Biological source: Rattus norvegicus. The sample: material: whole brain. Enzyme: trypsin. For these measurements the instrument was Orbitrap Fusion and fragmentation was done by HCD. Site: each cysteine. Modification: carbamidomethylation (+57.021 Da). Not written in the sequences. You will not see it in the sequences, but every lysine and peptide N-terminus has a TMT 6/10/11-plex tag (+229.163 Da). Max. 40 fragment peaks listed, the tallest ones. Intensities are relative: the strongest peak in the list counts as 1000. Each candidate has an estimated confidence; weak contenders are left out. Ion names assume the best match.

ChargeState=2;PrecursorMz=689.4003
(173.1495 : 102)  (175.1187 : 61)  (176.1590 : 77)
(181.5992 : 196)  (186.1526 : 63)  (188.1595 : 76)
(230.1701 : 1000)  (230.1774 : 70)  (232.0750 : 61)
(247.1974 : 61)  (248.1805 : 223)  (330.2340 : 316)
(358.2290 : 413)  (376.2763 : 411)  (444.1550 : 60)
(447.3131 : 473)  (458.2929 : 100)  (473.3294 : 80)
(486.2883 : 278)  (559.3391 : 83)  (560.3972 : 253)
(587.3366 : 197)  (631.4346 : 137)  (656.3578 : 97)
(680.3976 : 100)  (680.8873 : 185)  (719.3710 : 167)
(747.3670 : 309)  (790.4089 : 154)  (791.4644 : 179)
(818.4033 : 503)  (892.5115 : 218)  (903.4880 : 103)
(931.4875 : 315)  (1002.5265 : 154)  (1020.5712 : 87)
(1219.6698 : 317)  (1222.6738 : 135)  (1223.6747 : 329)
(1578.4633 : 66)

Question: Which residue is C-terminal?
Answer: The residue is lysine (K).

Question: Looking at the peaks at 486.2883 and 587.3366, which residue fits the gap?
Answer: The gap comes to 101.0483. The residue that fits is threonine (T), residue mass 101.0477.

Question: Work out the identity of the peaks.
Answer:
  230.1701 whole tag
  232.0750 int(CA)
  330.2340 a1
  358.2290 b1
  376.2763 y1
  447.3131 y2
  458.2929 a2
  486.2883 b2
  559.3391 a3
  560.3972 y3
  587.3366 b3
  631.4346 y4
  680.3976 parent-H2O++
  680.8873 parent-NH3++
  719.3710 a4
  747.3670 b4
  790.4089 a5
  791.4644 y5
  818.4033 b5
  892.5115 y6
  903.4880 a6
  931.4875 b6
  1002.5265 b7
  1020.5712 y7

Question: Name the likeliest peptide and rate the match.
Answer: {"QQTCAIAK": "99%"}

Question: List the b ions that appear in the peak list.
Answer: b1, b2, b3, b4, b5, b6 and b7.

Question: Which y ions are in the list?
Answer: y1, y2, y3, y4, y5, y6 and y7.